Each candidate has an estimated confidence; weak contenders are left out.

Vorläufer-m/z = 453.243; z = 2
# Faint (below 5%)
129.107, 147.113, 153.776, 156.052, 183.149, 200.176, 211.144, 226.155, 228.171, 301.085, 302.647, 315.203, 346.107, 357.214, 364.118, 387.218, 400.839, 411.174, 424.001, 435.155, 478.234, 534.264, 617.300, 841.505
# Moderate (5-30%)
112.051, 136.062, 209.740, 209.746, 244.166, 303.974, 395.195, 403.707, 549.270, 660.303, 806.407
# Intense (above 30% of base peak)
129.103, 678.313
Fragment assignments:
y1-H2O	129.103
y1	147.113
a2	200.176
b2-NH3	211.144
y2-H2O	226.155
b2	228.171
y2	244.166
y3	315.203
internal EAM(diox)-H2O	346.107
b3	357.214
internal EAM(diox)	364.118
y7-NH3^2+	395.195
y7^2+	403.707
internal EAM(diox)A	435.155
y4	478.234
y5	549.270
y6-H2O	660.303
y6	678.313
y7	806.407
Peptide: VKEAM(diox)APK [0.90]
PTMs: dioxidation on M5
Monoisotopic mass: 904.4688 Da
Share of listed intensity explained: 79%
Bonds covered: 7 of 7
Observed mass: 904.471 Da
Order not fixed by the main ion series: none

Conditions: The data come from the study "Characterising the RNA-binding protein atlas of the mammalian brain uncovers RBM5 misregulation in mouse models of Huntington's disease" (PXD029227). Source species: Mus musculus. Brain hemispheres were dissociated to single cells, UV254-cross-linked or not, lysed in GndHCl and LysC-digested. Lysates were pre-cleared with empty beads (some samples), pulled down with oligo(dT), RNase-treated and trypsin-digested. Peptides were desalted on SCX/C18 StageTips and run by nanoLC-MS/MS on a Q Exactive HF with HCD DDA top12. Conditions of this sample: material: brain hemisphere dissociated cells; genotype: wild type (R6/2 littermate); treatment: UV cross-linked (254 nm); extract: oligo(dT) pull-down of RNA-bound peptides; method: Q Exactive HF, C18 nanoLC, DDA. Protein cleavage by trypsin. Fragmented by HCD.